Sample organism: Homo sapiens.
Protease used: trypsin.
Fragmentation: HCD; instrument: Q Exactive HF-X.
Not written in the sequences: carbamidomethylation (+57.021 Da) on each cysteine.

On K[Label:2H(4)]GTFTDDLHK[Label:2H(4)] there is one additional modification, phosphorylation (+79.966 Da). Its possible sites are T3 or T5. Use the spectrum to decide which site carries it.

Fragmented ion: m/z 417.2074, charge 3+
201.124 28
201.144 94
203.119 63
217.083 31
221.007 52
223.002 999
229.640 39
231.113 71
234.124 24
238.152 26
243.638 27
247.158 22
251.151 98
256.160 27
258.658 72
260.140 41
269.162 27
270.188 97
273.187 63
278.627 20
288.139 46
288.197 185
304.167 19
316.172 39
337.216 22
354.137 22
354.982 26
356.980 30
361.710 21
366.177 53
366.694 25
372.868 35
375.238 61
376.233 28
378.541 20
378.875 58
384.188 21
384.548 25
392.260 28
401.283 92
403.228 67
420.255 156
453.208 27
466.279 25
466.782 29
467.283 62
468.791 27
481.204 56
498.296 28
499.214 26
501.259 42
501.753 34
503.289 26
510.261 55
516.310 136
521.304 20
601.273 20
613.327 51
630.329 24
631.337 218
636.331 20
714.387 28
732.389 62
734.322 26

The modification is on T3: K[Label:2H(4)]GT[Phospho]FTDDLHK[Label:2H(4)]. T3 accounts for y6 2+ at 366.694 and y6 at 732.389, which T5 cannot do.

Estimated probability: 0.99
Assignments:
| m/z | ion |
|---|---|
| 201.144 | y3 2+ |
| 258.658 | y4 2+ |
| 270.188 | y2-H2O |
| 273.187 | b3-H3PO4 |
| 288.197 | y2 |
| 316.172 | y5 2+ |
| 354.137 | b3-NH3 |
| 366.177 | int DLH |
| 366.694 | y6 2+ |
| 384.548 | precursor-H3PO4 3+ |
| 401.283 | y3 |
| 420.255 | b4-H3PO4 |
| 481.204 | int DDLH |
| 498.296 | y4-H2O |
| 501.259 | b9-H3PO4 2+ |
| 510.261 | y9-H3PO4 2+ |
| 516.310 | y4 |
| 521.304 | b5-H3PO4 |
| 601.273 | b5-H2O |
| 613.327 | y5-H2O |
| 631.337 | y5 |
| 636.331 | b6-H3PO4 |
| 732.389 | y6 |